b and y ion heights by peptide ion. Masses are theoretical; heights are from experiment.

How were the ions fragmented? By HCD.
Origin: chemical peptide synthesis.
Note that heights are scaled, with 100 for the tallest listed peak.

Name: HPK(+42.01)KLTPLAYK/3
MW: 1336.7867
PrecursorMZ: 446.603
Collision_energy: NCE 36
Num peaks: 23
147.113 84 y1
235.119 66 b2
296.179 44 y5++
310.176 95 y2
323.705 13 b5++
346.703 1 y6++
374.229 7 b6++
381.213 87 y3
405.224 25 b3
422.756 1 b7++
467.292 3 y8++
479.298 8 b8++
494.297 48 y4
514.816 2 b9++
533.319 9 b4
552.345 2 y9++
591.350 100 y5
600.871 4 y10++
646.404 6 b5
692.398 18 y6
747.451 6 b6
805.482 6 y7
933.577 6 y8

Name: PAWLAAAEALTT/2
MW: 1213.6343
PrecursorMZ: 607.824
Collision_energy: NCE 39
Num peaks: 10
120.066 45 y1
169.097 54 b2
221.113 64 y2
355.176 100 b3
468.261 54 b4
539.298 52 b5
610.335 61 b6
681.372 44 b7
810.414 39 b8
881.452 16 b9

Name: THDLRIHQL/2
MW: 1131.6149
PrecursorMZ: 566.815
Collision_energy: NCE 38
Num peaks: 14
132.102 4 y1
239.114 97 b2
260.160 14 y2
354.141 24 b3
397.219 17 y3
437.238 20 b7++
501.267 10 b8++
516.291 25 y8++
623.326 25 b5
666.405 17 y5
736.410 14 b6
779.489 46 y6
873.469 39 b7
894.516 100 y7

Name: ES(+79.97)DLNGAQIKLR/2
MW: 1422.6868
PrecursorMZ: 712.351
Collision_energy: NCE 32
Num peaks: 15
175.119 30 y1
288.203 30 y2
364.742 2 y6++
393.253 10 y7++
412.075 3 b3
416.298 41 y3
450.275 23 y8++
506.817 27 y9++
529.382 29 y4
625.295 3 b11++
657.441 42 y5
728.478 28 y6
785.499 100 y7
899.542 88 y8
1012.626 12 y9

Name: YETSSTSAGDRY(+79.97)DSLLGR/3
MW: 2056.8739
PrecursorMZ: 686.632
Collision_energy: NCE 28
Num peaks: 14
175.119 2 y1
293.113 21 b2
394.161 4 b3
530.253 2 y8++
545.341 4 y5
616.277 4 y10++
651.796 3 y11++
669.273 1 b6
695.312 10 y12++
745.835 11 y13++
789.351 16 y14++
832.867 28 y15++
883.391 100 y16++
947.913 10 y17++

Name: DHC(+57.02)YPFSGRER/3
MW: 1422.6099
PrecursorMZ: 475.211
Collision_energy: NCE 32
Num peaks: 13
175.119 20 y1
253.093 46 b2
304.162 2 y2
376.196 2 y6++
413.124 9 b3
424.722 36 y7++
506.254 38 y8++
517.284 3 y4
576.187 5 b4
586.269 100 y9++
604.316 3 y5
751.385 2 y6
848.437 6 y7

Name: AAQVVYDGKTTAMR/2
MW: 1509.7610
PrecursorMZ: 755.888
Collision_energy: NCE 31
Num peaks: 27
136.074 2 imm. Y
143.081 11 b2
175.119 7 y1
271.140 84 b3
306.159 3 y2
370.208 61 b4
377.197 3 y3
382.708 1 y7++
440.221 3 y8++
469.277 18 b5
478.244 4 y4
521.753 9 y9++
571.287 16 y10++
579.292 12 y5
620.821 16 y11++
632.340 2 b6
684.851 18 y12++
707.387 4 y6
720.369 10 y13++
747.367 10 b7
764.408 42 y7
879.435 38 y8
1033.531 2 b10
1042.499 100 y9
1141.567 76 y10
1240.635 28 y11
1368.694 1 y12

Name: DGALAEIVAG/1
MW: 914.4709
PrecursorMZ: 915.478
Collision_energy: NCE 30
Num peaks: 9
173.056 4 b2
244.093 50 b3
246.145 2 y3
357.177 38 b4
428.214 45 b5
557.257 100 b6
670.341 35 b7
769.409 8 b8
840.446 2 b9

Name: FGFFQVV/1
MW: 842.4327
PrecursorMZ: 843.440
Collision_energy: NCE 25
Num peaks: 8
118.086 7 y1
205.097 5 b2
345.213 19 y3
352.166 59 b3
492.282 9 y4
499.234 26 b4
627.293 81 b5
726.361 100 b6

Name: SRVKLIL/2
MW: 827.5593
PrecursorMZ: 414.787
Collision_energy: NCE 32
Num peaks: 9
132.102 17 y1
244.140 8 b2
245.186 19 y2
292.698 49 b5++
343.209 7 b3
349.240 19 b6++
471.304 66 b4
584.388 100 b5
697.472 16 b6

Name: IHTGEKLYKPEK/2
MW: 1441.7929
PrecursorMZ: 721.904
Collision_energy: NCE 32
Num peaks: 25
147.113 10 y1
251.150 100 b2
276.155 7 y2
352.198 19 b3
373.208 82 y3
409.219 2 b4
501.303 17 y4
535.803 2 b9++
538.262 8 b5
584.330 1 b10++
596.832 11 y10++
648.851 12 b11++
664.366 13 y5
665.362 60 y11++
666.357 8 b6
777.451 9 y6
779.441 9 b7
905.545 8 y7
942.504 15 b8
1034.588 4 y8
1070.599 21 b9
1091.609 24 y9
1192.657 65 y10
1296.695 2 b11
1329.716 1 y11

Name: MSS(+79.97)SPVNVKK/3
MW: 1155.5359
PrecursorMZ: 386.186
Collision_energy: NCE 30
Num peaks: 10
147.113 35 y1
275.208 55 y2
342.724 78 y6++
374.276 23 y3
386.240 31 y7++
473.110 32 b4
488.319 100 y4
587.388 37 y5
684.440 97 y6
771.472 14 y7

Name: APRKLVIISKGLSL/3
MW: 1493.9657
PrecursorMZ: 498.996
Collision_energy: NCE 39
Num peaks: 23
132.102 67 y1
169.097 11 b2
219.134 60 y2
227.150 2 b4++
283.692 29 b5++
325.198 22 b3
333.227 33 b6++
389.239 3 y4
389.769 18 b7++
446.311 2 b8++
453.293 65 b4
517.334 46 y5
553.874 2 b10++
566.377 87 b5
582.385 21 b11++
604.366 80 y6
638.927 2 b12++
665.446 100 b6
717.451 38 y7
778.530 32 b7
830.535 7 y8
891.614 6 b8
978.646 4 b9